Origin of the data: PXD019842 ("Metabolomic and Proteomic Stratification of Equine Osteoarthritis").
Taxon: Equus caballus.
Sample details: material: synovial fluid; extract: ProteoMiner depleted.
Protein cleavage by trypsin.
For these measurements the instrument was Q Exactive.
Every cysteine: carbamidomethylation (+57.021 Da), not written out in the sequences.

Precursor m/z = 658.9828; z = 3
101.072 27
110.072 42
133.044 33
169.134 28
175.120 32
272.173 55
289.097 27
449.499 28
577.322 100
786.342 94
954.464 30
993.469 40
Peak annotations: [(101.072, "immonium Q"), (110.072, "immonium H"), (133.044, "immonium C(cam)"), (175.120, "y1"), (272.173, "y2"), (289.097, "int. CQ"), (577.322, "y5"), (786.342, "b6"), (993.469, "y8")]
Top hit: NREEQEPVCQQPAHPR (prob. 0.90)
Modified residues: only the fixed ones; Theoretical neutral mass: 1973.9126 Da; Error: +7.1 ppm; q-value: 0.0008; Protein: Drebrin-like protein (DBNL, A0A5F5PJ10); Protein positions: 383-398; Protein's organism: Equus caballus; Precursor neutral mass: 1973.927 Da; Order taken from the database: N1-E6, P7-V8, C9-Q11, P12-H14